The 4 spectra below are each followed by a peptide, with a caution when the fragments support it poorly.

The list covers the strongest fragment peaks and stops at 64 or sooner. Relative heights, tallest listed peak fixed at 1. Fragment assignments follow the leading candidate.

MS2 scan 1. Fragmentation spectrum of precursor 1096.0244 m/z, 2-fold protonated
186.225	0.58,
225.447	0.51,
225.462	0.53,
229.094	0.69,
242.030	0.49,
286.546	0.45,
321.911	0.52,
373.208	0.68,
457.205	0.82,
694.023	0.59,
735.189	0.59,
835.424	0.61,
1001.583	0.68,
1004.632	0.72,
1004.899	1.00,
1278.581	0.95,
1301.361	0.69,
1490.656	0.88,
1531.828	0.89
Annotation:
y3 +PEK: 373.208
y11: 1278.581
b2 +NN: 229.094
b4 +LD: 457.205
y13-H2O: 1490.656
Suggested sequence: NNLDLLETVFDSLDNDPEK
Estimated probability: 60%

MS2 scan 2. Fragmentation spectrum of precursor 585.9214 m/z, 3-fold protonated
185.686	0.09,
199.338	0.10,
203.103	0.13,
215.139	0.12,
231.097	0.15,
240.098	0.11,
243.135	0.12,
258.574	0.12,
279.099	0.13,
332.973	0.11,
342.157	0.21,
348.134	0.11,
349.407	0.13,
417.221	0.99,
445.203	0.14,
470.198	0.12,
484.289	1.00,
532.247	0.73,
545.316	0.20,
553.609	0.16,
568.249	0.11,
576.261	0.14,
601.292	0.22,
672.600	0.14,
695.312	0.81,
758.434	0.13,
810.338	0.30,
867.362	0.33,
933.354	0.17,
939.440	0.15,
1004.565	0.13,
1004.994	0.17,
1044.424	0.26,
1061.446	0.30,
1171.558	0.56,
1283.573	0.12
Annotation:
y4: 417.221
y5 +D: 532.247
y6 +Y: 695.312
y7 +D: 810.338
y8 +G: 867.362
b5: 601.292
b8++ +SSN: 445.203
b10 +GD: 1061.446
b10-NH3: 1044.424
internal DY: 279.099
internal HGF: 342.157
Suggested sequence: KHGFMSSNGDYDGANR
Estimated probability: 90%
Formula: C72H106N24O26S | Calculated mass: 1754.7431 Da | Cleavages seen: 6 of 15 | Order not shown by the fragments: K1-M5, S6-N8, G13-R16

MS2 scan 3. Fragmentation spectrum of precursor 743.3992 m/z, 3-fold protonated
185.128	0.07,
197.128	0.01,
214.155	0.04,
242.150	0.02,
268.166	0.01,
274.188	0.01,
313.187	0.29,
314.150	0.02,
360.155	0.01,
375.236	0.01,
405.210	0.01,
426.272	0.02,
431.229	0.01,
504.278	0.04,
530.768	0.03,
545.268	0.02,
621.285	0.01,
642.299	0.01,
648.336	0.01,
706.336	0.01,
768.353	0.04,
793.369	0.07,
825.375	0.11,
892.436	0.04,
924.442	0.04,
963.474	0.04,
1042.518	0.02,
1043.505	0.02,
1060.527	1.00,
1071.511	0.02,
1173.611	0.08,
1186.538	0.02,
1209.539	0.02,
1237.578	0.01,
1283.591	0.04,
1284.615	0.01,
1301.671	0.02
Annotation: none made
Suggested sequence: no peptide assigned

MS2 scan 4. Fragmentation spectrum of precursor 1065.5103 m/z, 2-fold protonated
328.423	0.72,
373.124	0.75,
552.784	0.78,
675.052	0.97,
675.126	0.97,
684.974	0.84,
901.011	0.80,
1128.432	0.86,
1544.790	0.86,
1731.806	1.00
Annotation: none made
Suggested sequence: not identified

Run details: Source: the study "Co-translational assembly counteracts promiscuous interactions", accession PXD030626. The sample was taken from Saccharomyces cerevisiae. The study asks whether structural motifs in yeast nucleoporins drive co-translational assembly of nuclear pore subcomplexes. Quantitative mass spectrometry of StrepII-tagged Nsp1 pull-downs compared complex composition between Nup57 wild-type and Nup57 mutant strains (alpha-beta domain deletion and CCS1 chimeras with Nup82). The proteins had been digested by trypsin. Run on Orbitrap Fusion Lumos. The software merged each recognised isotope cluster into one peak at charge 1.